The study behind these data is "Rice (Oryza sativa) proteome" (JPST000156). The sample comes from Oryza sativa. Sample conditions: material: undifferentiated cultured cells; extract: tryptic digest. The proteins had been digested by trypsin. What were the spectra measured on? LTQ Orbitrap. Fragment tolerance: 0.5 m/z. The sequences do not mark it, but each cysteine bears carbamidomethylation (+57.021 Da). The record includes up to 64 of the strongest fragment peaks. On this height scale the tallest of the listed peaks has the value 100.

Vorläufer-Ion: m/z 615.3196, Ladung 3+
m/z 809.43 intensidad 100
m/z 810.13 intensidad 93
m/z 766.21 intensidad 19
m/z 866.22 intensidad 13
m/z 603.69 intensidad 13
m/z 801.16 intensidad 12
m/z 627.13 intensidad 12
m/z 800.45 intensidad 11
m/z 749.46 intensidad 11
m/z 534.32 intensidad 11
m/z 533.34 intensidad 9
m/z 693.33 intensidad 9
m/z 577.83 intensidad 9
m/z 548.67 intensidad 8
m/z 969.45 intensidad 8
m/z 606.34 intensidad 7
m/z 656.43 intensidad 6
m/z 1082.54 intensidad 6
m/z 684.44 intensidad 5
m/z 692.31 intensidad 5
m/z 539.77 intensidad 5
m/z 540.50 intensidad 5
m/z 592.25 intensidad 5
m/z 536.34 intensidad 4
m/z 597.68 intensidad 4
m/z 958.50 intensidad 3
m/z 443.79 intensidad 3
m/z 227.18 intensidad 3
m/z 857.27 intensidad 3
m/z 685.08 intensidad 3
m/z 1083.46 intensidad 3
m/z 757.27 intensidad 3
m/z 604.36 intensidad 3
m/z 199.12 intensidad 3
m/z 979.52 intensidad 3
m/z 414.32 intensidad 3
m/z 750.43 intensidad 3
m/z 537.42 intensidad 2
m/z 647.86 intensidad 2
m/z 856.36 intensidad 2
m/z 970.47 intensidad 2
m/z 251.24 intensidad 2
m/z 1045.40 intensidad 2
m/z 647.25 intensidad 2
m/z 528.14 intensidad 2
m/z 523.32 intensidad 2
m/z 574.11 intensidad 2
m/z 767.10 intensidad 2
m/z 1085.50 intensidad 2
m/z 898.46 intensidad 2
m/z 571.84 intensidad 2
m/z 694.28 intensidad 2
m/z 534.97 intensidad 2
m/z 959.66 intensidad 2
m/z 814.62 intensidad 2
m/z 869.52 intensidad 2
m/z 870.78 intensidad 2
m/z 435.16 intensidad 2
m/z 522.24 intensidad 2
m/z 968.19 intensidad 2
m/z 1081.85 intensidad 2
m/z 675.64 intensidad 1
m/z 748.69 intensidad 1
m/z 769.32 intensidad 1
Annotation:
809.43: y13 2+
766.21: y12 2+
866.22: y14 2+
627.13: y10 2+
800.45: y13-H2O 2+
749.46: y6
534.32: y13-H2O 3+ or y13-NH3 3+
533.34: y4
577.83: y14 3+
548.67: b9 2+ or y9 2+
656.43: b11 2+
684.44: y11 2+
592.25: b5
958.50: b8
443.79: y7 2+
227.18: b2
750.43: y6 M+1
959.66: b8 M+1
Peptide matches:
* LLSYDRPIHSEPNFR (99%)
Mods: none
Formula: C83H126N24O24
Calculated mass: 1842.9377 Da
Precursor error: -0.4 ppm
Explained intensity: 49%
Cleavages seen: 8 of 14
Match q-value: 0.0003
Measured neutral mass: 1842.937 Da
Residues the ladder does not order: R6-I8, S10-E11, P12-R15